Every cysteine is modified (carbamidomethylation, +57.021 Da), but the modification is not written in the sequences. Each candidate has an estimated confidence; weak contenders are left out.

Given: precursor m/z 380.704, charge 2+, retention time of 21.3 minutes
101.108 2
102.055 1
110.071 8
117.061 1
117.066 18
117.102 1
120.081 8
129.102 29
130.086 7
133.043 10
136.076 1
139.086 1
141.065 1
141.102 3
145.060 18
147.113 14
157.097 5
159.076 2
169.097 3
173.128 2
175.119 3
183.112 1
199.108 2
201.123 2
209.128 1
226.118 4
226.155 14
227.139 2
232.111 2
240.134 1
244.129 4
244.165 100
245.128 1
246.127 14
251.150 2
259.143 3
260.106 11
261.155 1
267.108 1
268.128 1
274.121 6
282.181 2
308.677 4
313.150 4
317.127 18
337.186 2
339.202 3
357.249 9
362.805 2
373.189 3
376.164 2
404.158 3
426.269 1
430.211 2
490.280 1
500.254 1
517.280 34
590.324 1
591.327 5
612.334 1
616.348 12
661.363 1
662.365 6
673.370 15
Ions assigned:
101.108 K immonium
117.066 a2
129.102 y1-H2O
130.086 y1-NH3
133.043 C(cam) immonium
145.060 b2
147.113 y1
157.097 int. GV
226.118 b3-H2O
226.155 y2-H2O
227.139 y2-NH3
232.111 int. VC-CO
244.129 b3
244.165 y2
246.127 int. CI-CO
259.143 y4 2+
260.106 int. VC
274.121 int. CI
308.677 y5 2+
317.127 int. GVC
337.186 y6 2+
357.249 y3
373.189 int. VCI
376.164 a4
404.158 b4
430.211 int. GVCI
500.254 y4-NH3
517.280 y4
616.348 y5
673.370 y6
Candidates:
1) SGVCIPK, probability 99%
PTMs: only the fixed ones | Calculated monoisotopic mass: 759.3949 Da | Share of listed intensity explained: 82%

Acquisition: Digestion: trypsin. The experiment used Q Exactive HF-X as its mass spectrometer.